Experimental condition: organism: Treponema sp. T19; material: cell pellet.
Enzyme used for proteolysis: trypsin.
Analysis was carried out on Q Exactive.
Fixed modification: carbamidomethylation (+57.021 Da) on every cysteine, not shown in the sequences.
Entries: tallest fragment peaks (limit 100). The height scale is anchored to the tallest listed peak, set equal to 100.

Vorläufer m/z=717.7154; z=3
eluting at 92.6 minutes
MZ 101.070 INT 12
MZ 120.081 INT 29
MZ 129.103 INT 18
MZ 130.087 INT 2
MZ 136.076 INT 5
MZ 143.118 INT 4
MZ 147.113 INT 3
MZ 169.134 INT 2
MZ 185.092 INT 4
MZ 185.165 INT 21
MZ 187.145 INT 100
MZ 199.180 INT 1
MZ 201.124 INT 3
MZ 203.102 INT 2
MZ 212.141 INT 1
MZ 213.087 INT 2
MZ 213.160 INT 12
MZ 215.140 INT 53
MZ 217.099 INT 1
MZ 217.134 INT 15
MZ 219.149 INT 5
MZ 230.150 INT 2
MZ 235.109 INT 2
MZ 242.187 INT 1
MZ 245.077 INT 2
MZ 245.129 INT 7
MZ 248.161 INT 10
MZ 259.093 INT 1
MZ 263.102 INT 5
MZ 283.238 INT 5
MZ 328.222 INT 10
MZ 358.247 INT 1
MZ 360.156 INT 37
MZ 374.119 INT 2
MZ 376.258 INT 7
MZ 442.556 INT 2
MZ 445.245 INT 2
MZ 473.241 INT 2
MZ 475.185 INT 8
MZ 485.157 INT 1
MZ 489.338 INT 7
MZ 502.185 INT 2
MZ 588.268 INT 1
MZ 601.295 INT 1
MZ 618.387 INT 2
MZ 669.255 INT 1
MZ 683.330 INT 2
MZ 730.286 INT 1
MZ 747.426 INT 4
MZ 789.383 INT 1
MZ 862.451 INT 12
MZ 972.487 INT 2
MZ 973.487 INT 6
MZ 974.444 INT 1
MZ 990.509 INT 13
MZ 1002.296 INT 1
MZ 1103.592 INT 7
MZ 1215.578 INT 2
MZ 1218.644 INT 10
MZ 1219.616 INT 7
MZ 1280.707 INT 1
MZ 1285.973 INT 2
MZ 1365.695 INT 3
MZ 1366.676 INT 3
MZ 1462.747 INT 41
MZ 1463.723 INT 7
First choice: TLIVFDPFDIQDEELKTK (near certain, 99%)
Monoisotopic mass: 2150.1147 Da
Precursor error: +4.5 ppm
Matched intensity: 88%
Bond coverage: 15 of 17
Protein: AMP-dependent synthetase/ligase domain-containing protein (HMPREF9195_01413, A0AA87NQJ2)
Measured neutral mass: 2150.124 Da
Residues whose order the peaks leave open: T1-L2, V4-F5
Peak labels:
  101.07 Imm-Q
  120.08 Imm-F
  129.10 y1-H2O
  130.09 y1-NH3
  147.11 y1
  185.09 int DP-CO
  185.17 int IV-CO
  187.15 a2
  213.09 int DP
  213.16 int IV
  215.14 b2
  217.13 int PF-CO
  230.15 y2-H2O
  235.11 int FD-CO
  242.19 int LK
  245.08 int DE
  245.13 int PF
  248.16 y2
  259.09 int EE
  263.10 int FD
  328.22 b3
  358.25 y3-H2O
  360.16 int FDP
  374.12 int DEE
  376.26 y3
  473.24 int PFDI
  475.19 int DPFD
  489.34 y4
  601.30 y10-NH3++
  618.39 y5
  747.43 y6
  789.38 y13++
  862.45 y7
  972.49 y8-H2O
  973.49 y8-NH3
  990.51 y8
  1103.59 y9
  1218.64 y10
  1365.70 y11
  1462.75 y12